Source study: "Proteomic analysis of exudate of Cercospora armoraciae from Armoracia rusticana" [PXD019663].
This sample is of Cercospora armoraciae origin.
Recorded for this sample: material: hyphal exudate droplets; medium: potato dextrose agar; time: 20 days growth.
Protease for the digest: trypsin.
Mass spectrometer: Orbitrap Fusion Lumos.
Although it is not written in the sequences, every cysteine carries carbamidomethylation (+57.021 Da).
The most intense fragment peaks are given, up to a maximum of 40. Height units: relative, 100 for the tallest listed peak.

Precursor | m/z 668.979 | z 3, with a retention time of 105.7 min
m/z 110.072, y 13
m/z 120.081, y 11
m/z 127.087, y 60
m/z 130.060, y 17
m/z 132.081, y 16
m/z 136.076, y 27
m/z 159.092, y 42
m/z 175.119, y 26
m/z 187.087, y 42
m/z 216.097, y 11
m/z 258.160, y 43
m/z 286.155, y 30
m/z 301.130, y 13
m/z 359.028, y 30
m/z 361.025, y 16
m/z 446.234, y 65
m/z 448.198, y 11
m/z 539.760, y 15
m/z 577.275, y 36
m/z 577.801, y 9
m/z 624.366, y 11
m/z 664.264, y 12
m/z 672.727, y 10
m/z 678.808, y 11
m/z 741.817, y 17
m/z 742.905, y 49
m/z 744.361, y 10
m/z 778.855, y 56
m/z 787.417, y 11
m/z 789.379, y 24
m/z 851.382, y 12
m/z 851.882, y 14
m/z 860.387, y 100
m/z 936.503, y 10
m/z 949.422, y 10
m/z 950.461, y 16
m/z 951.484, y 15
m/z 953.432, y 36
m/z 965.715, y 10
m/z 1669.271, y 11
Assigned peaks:
- y1 +R, 175.119
- y4 +PSS, 446.234
- y5 +M, 577.275
- y11^2, 678.808
- y13^2 +SL, 778.855
- y14^2 +Y, 860.387
- y15^2 +W, 953.432
- b2 +VW, 286.155
- b7, 949.422
- y14-H2O^2, 851.382
- y14-NH3^2, 851.882
- a2, 258.160
- immonium H, 110.072
- immonium Y, 136.076
- immonium W, 159.092
Proposed sequence: VWYSLYDLQTHMPSSR plus a sodium ion in place of a proton (+21.982 Da), site not determined [90%]
Precursor neutral mass: 2003.915 Da